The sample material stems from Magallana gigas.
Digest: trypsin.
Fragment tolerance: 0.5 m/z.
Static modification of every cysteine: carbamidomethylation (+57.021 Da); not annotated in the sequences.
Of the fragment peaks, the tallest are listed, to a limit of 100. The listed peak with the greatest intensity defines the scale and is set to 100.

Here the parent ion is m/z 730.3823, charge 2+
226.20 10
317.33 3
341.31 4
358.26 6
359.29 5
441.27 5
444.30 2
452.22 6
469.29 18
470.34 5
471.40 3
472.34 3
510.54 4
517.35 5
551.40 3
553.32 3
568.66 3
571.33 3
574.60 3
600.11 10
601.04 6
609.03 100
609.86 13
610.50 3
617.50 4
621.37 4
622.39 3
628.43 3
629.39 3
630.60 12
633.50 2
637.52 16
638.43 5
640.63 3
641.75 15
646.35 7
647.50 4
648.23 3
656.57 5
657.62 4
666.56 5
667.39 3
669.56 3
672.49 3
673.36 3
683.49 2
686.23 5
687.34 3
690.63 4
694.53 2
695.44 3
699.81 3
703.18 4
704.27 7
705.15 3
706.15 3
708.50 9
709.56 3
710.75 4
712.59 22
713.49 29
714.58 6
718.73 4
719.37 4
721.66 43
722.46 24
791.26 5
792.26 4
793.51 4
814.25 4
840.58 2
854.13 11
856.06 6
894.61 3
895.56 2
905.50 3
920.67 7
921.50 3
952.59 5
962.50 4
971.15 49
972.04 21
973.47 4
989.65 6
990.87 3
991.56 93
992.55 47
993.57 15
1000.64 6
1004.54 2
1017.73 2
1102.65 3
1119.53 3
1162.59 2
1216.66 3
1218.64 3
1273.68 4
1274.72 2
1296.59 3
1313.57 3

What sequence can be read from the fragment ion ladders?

The precursor is at m/z 730.3823, its charge is 2+, and its neutral mass is 1458.750 Da.

Beginning at water plus a proton (19.018), read the y ions from the C-terminus:
y(n) 317.33: +298.31 = a gap, not read here
y(n) 517.35: +200.02 = a gap that fits A + E, or L/I + S, or T + V (order open)
y(n) 646.35: +129.00 = E
y(n) 793.51: +147.16 = F
y(n) 894.61: +101.10 = T
y(n) 991.56: +96.95 = P
y(n) 1119.53: +127.97 = K/Q
y(n) 1216.66: +97.13 = P
y(n) 1273.68: +57.02 = G
MH+ - last y ion: 186.08 = W

b series, read from the N-terminus, starting from a proton (1.007):
b(n) 341.31: +340.30 = a gap, not read here
b(n) 469.29: +127.98 = K/Q
b(n) 1313.57: +844.28 = a gap, not read here
Final b -> MH+ less water: 128.18 = K/Q

Joining the ladders at b 1313.57 and y 317.33: 170.14 = a gap that fits A + V, or G + L/I (order open)

Sequence with mass gaps: WGP(K/Q)PTFE<gap 200.02><gap 170.14>(K/Q).

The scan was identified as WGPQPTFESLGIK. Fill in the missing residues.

200.02 = SL (calculated 200.116)
170.14 = GI (calculated 170.106)
Calculated mass 1458.751 Da; observed 1458.750 Da.

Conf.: high, 99%
What each peak is: y3 +GIK at 317.33 | y5 +SL at 517.35 | y6 +E at 646.35 | y7 +F at 793.51 | y8 +T at 894.61 | y9 +P at 991.56 | y10 +Q at 1119.53 | y11 +P at 1216.66 | y11^2+ at 609.03 | y12 +G at 1273.68 | y12^2+ at 637.52 | b3 +WGP at 341.31 | b4 +Q at 469.29 | b12 at 1313.57 | y6-NH3 at 629.39 | y9-H2O at 973.47 | y11-H2O^2+ at 600.11 | b2-H2O at 226.20 | b4-NH3 at 452.22 | b12-NH3 at 1296.59 | a4 at 441.27 | parent-H2O^2+ at 721.66 | b4 iso1 at 470.34 | y6 iso1 at 647.50 | y9 iso1 at 992.55 | y12 iso1 at 1274.72